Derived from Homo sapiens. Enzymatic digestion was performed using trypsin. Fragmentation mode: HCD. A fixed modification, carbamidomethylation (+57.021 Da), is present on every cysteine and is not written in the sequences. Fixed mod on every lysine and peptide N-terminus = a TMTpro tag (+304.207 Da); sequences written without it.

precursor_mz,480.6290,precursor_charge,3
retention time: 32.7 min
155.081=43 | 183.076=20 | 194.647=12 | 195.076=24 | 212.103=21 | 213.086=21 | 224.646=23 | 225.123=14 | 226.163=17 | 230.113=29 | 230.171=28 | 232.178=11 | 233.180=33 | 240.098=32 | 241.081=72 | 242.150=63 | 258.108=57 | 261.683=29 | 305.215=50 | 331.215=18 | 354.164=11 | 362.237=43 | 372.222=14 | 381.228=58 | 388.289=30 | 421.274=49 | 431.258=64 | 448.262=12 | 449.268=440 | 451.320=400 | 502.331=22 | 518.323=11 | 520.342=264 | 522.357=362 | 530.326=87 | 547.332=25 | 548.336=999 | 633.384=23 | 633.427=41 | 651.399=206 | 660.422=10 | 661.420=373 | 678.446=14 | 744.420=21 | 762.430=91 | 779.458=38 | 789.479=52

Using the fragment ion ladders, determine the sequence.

Precursor m/z 480.6290 at 3+ works out to 1438.865 Da neutral mass.

y series, C-terminal residue first, counted from water plus a proton (19.018):
y1 451.320: +432.302 = K(+304.21)
y2 522.357: +71.037 = A
y3 651.399: +129.042 = E
y4 779.458: +128.059 = Q
From the last y ion to the intact peptide (MH+): 660.41 = a gap, not read here

b ladder, read from the N-terminal end, beginning with a proton (1.007):
b1 362.237: +361.230 = G with the terminal +304.21
b2 449.268: +87.031 = S
b3 548.336: +99.068 = V
b4 661.420: +113.084 = L/I
b5 789.479: +128.059 = Q
Mass difference, last b ion to MH+ minus H2O: 632.38 = a gap, not read here

The spectrum is assigned to GSVLQEAK, calculated mass 1438.864 Da. The steps do not tell L from I, so the letters chosen there are not shown by the ladders.

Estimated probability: 0.99
Peak identities: {"b3+": 548.34, "b2+": 449.27, "y1+": 451.32, "b4+": 661.42, "y2+": 522.36, "a3+": 520.34, "y3+": 651.40, "y4-NH3+": 762.43, "b3-H2O+": 530.33, "b2-H2O+": 431.26, "internal-LQ": 242.15, "y4-H2O++": 381.23, "internal-QE": 258.11, "b5+": 789.48, "intact tag": 305.22, "a2+": 421.27, "b1+": 362.24, "a4+": 633.43, "y4+": 779.46, "internal-QE-H2O": 240.10, "internal-QE-CO": 230.11, "y2++": 261.68, "y3-H2O+": 633.38, "y1++": 226.16}